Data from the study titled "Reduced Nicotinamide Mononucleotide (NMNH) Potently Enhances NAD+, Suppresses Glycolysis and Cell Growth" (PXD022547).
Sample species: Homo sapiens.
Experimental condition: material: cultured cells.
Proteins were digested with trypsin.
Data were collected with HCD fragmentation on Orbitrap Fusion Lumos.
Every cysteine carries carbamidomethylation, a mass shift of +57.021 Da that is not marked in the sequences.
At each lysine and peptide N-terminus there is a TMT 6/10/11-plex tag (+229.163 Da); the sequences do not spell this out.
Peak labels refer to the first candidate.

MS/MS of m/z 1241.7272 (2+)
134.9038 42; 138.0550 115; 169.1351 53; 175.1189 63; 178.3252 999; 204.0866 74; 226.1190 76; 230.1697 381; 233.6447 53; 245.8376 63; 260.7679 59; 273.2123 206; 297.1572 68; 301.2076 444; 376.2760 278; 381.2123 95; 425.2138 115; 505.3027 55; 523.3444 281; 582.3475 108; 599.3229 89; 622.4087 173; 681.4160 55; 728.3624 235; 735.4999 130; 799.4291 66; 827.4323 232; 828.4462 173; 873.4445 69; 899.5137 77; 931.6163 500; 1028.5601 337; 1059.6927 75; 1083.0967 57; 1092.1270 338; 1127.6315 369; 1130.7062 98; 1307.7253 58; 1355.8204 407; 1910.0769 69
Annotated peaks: y1 376.28 | y2 523.34 | y3 622.41 | y4 735.50 | y6 931.62 | y7 1059.69 | y8 1130.71 | y10 1355.82 | b1 301.21 | b4 582.35 | b5 681.42 | b7 899.51 | b8 1028.56 | b9 1127.63 | y18-NH3^2+ 1083.10 | a1 273.21 | int(PQ) 226.12 | int(PQA) 297.16 | int(PPSV) 381.21 | int(PQAQ) 425.21 | int(PPSVFA) 599.32 | tag ion 230.17
Best hit: APPSVFAEVPQAQPVLVFK, probability 99%
Elemental formula: C113[13C]8H190N24[15N]2O29
Precursor mass error: -0.1 ppm
Bonds covered: 13 of 18
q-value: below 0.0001
Source protein: Aspartate aminotransferase, cytoplasmic (GOT1, P17174)
Residues: 2-20
Organism: Homo sapiens
Observed mass: 2481.440 Da